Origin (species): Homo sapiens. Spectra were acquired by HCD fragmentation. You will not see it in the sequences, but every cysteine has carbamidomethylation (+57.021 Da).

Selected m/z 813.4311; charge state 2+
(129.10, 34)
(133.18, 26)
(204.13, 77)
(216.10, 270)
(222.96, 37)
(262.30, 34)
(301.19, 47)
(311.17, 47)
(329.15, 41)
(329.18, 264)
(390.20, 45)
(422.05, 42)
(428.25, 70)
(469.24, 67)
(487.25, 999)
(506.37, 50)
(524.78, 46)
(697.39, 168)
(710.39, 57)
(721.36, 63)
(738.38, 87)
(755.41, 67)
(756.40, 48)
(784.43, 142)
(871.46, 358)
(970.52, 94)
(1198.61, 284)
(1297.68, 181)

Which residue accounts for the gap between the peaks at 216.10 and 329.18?
The residue mass of leucine or isoleucine (L/I) is 113.08, which matches the gap of 113.08.

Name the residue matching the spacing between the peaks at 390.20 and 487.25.
The residue matching the gap of 97.05 is proline (P), residue mass 97.05.

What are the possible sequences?
NTLVNNVSSPLPGEGK - 0.99

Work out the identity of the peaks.
y1-H2O at 129.10; y2 at 204.13; b2 at 216.10; a3 at 301.19; b3-H2O at 311.17; b3 at 329.18; y4 at 390.20; b4 at 428.25; y5-H2O at 469.24; y5 at 487.25; y7 at 697.39; b7-NH3 at 738.38; b7 at 755.41; y15^2 at 756.40; y8 at 784.43; y9 at 871.46; y10 at 970.52; y12 at 1198.61; y13 at 1297.68

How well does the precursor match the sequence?
Theory gives m/z 813.4283; the error is then +3.4 ppm.

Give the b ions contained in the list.
b2, b3, b4 and b7.

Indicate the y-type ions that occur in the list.
y2, y4, y5, y7, y8, y9, y10, y12, y13 and y15.

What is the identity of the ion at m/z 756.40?
At m/z 756.40: y15^2, corresponding to the last 15 residues (TLVNNVSSPLPGEGK), charge 2+.